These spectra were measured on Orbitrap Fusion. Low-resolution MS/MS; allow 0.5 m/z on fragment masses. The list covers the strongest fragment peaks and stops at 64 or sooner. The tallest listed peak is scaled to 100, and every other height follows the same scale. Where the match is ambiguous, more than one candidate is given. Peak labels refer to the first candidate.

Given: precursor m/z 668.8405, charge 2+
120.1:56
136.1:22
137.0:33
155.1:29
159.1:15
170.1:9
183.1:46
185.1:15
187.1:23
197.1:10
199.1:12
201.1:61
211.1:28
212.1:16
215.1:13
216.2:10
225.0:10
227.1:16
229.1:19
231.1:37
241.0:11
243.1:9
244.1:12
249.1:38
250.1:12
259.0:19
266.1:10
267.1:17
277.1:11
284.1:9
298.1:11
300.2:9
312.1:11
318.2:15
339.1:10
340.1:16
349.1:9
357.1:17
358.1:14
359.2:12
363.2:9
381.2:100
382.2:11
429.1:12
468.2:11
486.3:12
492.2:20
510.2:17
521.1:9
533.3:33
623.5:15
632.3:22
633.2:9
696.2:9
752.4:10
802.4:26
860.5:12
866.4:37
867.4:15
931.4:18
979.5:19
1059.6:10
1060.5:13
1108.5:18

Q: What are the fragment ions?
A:
155.1  y1
284.1  y2
381.2  y3
510.2  y4
752.4  y6
866.4  y7
979.5  y8
1108.5  y9
229.1  b2
358.1  b3
137.0  y1-18
266.1  y2-18
267.1  y2-17
363.2  y3-18
492.2  y4-18
211.1  b2-18
340.1  b3-18
696.2  b6-18
201.1  a2
382.2  y3 isotope
867.4  y7 isotope

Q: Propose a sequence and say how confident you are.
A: EVELNELEPEK[+8.0142] (0.99)

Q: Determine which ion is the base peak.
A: At m/z 381.2 the ion is y3, which denotes the last 3 residues (PEK), charge 1+.

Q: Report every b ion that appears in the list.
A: b2 and b3.